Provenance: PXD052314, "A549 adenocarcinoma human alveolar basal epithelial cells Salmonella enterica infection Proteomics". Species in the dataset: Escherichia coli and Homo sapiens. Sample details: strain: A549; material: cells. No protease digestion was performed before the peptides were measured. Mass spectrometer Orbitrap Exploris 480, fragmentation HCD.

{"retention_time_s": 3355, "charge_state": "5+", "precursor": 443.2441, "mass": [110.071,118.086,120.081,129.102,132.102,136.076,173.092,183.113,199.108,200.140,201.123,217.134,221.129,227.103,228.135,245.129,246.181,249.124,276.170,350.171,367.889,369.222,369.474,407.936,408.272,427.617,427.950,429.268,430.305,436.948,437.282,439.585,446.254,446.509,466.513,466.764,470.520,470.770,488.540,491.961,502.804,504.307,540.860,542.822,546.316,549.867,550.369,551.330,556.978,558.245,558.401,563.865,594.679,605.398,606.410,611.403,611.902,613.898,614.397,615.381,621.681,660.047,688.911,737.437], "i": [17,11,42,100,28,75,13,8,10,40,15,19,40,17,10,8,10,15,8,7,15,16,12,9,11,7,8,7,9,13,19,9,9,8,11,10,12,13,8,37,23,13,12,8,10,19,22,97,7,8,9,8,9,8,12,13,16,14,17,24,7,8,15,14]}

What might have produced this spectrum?
TFTPEYPFKPPKVTFRTR, 99%

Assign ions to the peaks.
276.170  y2
502.804  y8++
551.330  y9++
367.889  y9+++
615.381  y10++
688.911  y11++
737.437  y12++
491.961  y12+++
546.316  y13+++
621.681  y15+++
249.124  b2
350.171  b3
542.822  y9-NH3++
221.129  a2
120.081  immonium F
136.076  immonium Y

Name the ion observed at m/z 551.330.
m/z 551.330 is y9++: the last 9 residues (PPKVTFRTR), charge 2+.

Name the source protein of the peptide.
Ubiquitin-conjugating enzyme E2 E1 (UBE2E1, P51965, Homo sapiens), residues 101 to 118.